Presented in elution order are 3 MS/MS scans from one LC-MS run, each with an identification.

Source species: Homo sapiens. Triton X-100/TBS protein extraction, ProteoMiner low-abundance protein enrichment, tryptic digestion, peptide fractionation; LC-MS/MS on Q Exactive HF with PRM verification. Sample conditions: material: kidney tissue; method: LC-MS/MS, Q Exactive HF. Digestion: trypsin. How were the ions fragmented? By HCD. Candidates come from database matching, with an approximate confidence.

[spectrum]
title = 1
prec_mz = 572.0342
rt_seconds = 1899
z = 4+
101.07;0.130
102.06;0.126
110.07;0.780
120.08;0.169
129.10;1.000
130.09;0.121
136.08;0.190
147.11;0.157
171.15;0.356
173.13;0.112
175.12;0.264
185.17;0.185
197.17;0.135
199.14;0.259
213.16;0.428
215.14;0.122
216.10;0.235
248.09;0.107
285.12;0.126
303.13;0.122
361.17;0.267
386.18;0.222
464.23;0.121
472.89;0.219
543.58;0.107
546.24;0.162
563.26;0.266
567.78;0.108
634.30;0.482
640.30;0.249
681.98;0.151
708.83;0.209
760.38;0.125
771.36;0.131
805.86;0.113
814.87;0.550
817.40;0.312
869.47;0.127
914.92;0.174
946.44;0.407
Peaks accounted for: 101.07 immonium Q, 102.06 immonium E, 110.07 immonium H, 175.12 y1, 216.10 int(SQ), 285.12 int(SQS-H2O), 303.13 int(SQS), 386.18 y6 2+, 472.89 y11 3+, 543.58 y13 3+, 563.26 y4, 567.78 precursor-NH3 4+, 634.30 y5, 640.30 y10 2+, 681.98 y17 3+, 708.83 y11 2+, 771.36 y6, 805.86 y13-H2O 2+, 814.87 y13 2+, 869.47 b8, 914.92 y15 2+
Candidate: KLSQSLPDHHEELHAEQMR
Confidence: 0.99

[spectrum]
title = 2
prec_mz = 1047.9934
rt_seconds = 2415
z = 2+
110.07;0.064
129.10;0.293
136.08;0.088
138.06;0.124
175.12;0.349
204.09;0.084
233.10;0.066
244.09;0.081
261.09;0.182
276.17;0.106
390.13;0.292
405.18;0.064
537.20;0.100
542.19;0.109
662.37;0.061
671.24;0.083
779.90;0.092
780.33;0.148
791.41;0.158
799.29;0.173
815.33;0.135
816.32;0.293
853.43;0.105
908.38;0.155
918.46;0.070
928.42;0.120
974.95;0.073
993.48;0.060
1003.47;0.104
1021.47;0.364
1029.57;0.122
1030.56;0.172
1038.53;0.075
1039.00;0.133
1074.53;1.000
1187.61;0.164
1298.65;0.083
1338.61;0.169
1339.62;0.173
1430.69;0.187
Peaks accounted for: 129.10 y1-H2O, 233.10 a2, 244.09 int(DQ), 261.09 b2, 276.17 int(FK), 390.13 b3, 537.20 b4, 662.37 y5, 779.90 y13 2+, 780.33 b6, 791.41 y6, 853.43 y14 2+, 908.38 b7, 974.95 b16 2+, 993.48 a8, 1021.47 b8, 1039.00 precursor-H2O 2+, 1074.53 y9, 1187.61 y10, 1298.65 y11-NH3, 1430.69 y12
Candidate: MEEFKDQLPADEC(cam)NKLK
Confidence: 0.99

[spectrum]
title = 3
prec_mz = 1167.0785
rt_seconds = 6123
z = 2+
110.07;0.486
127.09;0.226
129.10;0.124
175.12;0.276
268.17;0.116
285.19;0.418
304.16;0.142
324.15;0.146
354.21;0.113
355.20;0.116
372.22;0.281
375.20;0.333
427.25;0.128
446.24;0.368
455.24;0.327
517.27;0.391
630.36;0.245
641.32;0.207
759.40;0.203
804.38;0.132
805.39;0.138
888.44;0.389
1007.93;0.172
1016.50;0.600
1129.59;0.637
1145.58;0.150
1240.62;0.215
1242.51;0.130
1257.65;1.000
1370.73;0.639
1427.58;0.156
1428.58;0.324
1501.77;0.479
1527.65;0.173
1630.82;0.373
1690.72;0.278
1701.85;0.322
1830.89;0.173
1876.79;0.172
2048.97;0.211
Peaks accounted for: 129.10 a1, 175.12 y1, 268.17 b2-NH3, 285.19 b2, 304.16 y2, 354.21 b3-H2O, 355.20 b3-NH3, 372.22 b3, 375.20 y3, 446.24 y4, 517.27 y5, 630.36 y6, 759.40 y7, 888.44 y8, 1016.50 y9, 1129.59 y10, 1240.62 y11-NH3, 1257.65 y11, 1370.73 y12, 1501.77 y13, 1630.82 y14, 1701.85 y15, 1830.89 y16, 2048.97 y18
Candidate: (carb)-LKSMEAEMIQLQEELAAAER
Confidence: 0.98